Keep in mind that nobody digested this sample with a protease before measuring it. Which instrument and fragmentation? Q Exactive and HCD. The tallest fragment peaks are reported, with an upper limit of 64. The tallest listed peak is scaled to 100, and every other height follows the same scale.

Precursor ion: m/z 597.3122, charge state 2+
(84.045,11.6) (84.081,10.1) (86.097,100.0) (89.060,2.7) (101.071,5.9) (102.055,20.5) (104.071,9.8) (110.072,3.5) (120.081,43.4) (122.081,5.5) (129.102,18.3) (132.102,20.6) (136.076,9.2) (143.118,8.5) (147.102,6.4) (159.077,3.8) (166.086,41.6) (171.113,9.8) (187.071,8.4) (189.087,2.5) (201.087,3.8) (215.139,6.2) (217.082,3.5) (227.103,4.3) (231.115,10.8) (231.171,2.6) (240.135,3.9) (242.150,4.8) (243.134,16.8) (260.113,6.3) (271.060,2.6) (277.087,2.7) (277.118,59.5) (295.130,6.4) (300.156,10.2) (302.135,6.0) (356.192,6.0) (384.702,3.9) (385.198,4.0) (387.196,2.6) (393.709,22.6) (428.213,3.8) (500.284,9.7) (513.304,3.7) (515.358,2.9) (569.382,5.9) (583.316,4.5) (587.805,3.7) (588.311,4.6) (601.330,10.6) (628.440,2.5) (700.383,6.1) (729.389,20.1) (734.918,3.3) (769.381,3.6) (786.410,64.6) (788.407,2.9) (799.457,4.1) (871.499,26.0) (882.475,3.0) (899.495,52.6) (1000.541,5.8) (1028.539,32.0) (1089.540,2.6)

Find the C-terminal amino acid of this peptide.
Phenylalanine, i.e. F.

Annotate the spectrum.
- y1, 166.086
- y2, 295.130
- b3, 387.196
- b4, 500.284
- b5, 601.330
- b6, 729.389
- b7, 786.410
- b7(2+), 393.709
- b8, 899.495
- b9, 1028.539
- y2-18, 277.118
- b5-18, 583.316
- b6-18(2+), 356.192
- b7-17, 769.381
- b7-18(2+), 384.702
- b7-17(2+), 385.198
- b8-17, 882.475
- a8, 871.499
- a9, 1000.541
- parent-18(2+), 588.311
- internal GL-28, 143.118
- internal GL, 171.113
- internal TL, 215.139
- internal LE, 243.134
- internal GLE, 300.156
- internal QGLE, 428.213
- imm(E-18), 84.045
- imm(L/I), 86.097
- imm(Q), 101.071
- imm(E), 102.055
- imm(F), 120.081

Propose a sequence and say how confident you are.
RETLTQGLEF
Confidence: very high

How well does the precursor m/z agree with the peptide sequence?
Using the theoretical m/z of 597.3117, one obtains an error of +0.9 ppm.

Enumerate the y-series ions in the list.
y1 and y2.